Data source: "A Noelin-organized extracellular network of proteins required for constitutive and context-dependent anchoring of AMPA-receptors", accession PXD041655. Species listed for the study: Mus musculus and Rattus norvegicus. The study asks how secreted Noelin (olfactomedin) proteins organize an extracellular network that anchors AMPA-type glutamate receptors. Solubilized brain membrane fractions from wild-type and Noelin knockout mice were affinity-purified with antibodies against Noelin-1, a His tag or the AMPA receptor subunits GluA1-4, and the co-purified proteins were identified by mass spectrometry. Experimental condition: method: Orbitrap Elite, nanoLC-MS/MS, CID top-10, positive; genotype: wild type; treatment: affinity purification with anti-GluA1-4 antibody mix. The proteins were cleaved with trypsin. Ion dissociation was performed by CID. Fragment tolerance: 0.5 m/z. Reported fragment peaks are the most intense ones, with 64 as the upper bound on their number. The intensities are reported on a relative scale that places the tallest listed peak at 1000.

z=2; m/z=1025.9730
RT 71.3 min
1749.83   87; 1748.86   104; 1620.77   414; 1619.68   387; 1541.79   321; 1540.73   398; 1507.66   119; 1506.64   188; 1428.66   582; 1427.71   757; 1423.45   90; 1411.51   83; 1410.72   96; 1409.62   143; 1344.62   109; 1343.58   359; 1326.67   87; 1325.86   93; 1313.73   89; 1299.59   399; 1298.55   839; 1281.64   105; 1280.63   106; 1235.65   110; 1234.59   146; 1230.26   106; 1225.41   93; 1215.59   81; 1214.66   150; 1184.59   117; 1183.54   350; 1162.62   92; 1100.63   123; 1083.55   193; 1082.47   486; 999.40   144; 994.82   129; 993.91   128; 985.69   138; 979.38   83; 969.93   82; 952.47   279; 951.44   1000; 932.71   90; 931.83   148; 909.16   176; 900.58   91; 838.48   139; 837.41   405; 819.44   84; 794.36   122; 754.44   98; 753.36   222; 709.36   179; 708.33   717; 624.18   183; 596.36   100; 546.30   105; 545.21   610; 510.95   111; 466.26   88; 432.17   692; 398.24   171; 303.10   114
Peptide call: YAYLLES[+27.9949]TMNEYIEQR
Reliability: probable, 90%
PTMs: formylation on S7; Formula: C91H135N21O31S; Bonds covered: 13 of 15; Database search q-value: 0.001; Neutral mass: 2049.931 Da; Residues the ladder does not order: Y1-A2, Q15-R16
Fragment ions:
y7: 951.44
y10: 1298.55
y11: 1427.71
y5: 708.33
y3: 432.17
y4: 545.21
y11 iso1: 1428.66
y8: 1082.47
b13 iso1: 1620.77
y6: 837.41
y10 iso1: 1299.59
y12: 1540.73
b13: 1619.68
b11: 1343.58
y9: 1183.54
y12 iso1: 1541.79
y7 iso1: 952.47
b6: 753.36
y8 iso1: 1083.55
b12: 1506.64
y5 iso1: 709.36
y14 2+: 909.16
b3: 398.24
b10: 1214.66
y11-H2O: 1409.62
y6 iso1: 838.48
b9: 1100.63
b12 iso1: 1507.66
y9 iso1: 1184.59
y2: 303.10
b11 iso1: 1344.62
y10-H2O: 1280.63
y4 iso1: 546.30
y10-H2O iso1: 1281.64
b14: 1748.86
a5: 596.36
b6 iso1: 754.44
y11-H2O iso1: 1410.72
b14 iso1: 1749.83
y6-H2O: 819.44
b10 iso1: 1215.59